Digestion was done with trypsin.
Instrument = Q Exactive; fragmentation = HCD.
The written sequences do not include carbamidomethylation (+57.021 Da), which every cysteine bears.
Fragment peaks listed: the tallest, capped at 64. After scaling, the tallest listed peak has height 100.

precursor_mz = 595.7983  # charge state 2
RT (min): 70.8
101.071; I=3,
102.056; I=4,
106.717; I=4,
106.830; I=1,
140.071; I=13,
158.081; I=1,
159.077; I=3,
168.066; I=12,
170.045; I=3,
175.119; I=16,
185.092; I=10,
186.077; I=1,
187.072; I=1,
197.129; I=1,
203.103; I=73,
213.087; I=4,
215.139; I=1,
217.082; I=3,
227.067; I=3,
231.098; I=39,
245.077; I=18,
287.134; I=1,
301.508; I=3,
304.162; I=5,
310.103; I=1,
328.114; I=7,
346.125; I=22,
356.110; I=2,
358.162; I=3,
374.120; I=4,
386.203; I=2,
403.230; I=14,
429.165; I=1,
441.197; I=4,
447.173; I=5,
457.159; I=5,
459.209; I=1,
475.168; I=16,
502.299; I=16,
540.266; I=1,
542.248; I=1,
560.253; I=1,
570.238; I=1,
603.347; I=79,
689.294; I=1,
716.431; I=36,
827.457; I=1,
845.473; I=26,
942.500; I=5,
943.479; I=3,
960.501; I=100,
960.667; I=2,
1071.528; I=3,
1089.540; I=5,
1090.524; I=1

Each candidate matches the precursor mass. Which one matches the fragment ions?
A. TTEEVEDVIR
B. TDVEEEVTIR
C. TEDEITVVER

Candidate C: TEDEITVVER. b and y ions that find a matching peak: 6 for A, 3 for B and 13 for C.

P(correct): 0.99
Fragment annotation:
102.06 → Imm-E
175.12 → y1+
197.13 → int IT-H2O
203.10 → a2+
213.09 → b2-H2O+
215.14 → int IT
217.08 → int ED-CO
227.07 → int ED-H2O
231.10 → b2+
245.08 → int ED
287.13 → y2-NH3+
304.16 → y2+
328.11 → b3-H2O+
346.13 → b3+
356.11 → int EDE-H2O
358.16 → int DEI
374.12 → int EDE
386.20 → y3-NH3+
403.23 → y3+
447.17 → a4+
457.16 → b4-H2O+
459.21 → int DEIT
475.17 → b4+
502.30 → y4+
570.24 → b5-H2O+
603.35 → y5+
689.29 → b6+
716.43 → y6+
827.46 → y7-H2O+
845.47 → y7+
943.48 → y8-NH3+
960.50 → y8+
1071.53 → y9-H2O+
1089.54 → y9+